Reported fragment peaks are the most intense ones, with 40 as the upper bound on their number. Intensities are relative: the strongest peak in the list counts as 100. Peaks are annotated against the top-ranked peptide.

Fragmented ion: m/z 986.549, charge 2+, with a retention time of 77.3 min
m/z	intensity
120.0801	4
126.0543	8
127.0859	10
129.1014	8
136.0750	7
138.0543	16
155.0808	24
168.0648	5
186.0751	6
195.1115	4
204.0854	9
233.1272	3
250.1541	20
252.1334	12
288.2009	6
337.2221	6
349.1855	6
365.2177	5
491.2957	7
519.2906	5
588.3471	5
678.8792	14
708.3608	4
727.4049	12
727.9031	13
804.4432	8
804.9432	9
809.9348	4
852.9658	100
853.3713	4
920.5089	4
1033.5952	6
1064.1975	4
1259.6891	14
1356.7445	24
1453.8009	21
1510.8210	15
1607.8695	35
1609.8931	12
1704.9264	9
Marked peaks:
y2+	288.2009
y5+	708.3608
y7+	920.5089
y8+	1033.5952
y10+	1259.6891
y11+	1356.7445
y11++	678.8792
y12+	1453.8009
y12++	727.4049
y13+	1510.8210
y14+	1607.8695
y14++	804.4432
y15+	1704.9264
y15++	852.9658
b2+	155.0808
b4+	365.2177
b6+	519.2906
b3-H2O+	250.1541
a2+	127.0859
a4+	337.2221
a6+	491.2957
PP internal	195.1115
PPG internal	252.1334
PPGP internal	349.1855
immonium Y	136.0750
y12++ 13C	727.9031
y14++ 13C	804.9432
Candidates:
- GPLPPGPPPEIVIYQELR (0.99)
Molecular formula: C93H146N22O25; Source protein: Prostaglandin reductase 1 (PTGR1, Q14914); Organism: Homo sapiens; Stretches of unproven order: G1-P2, P9-E10, V12-I13, Y14-E16, L17-R18

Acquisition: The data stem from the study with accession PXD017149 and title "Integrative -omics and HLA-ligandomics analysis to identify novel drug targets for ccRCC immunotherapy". Material from Homo sapiens was analysed. Proteolytic digestion was not part of the sample preparation. These are HCD spectra acquired on LTQ Orbitrap.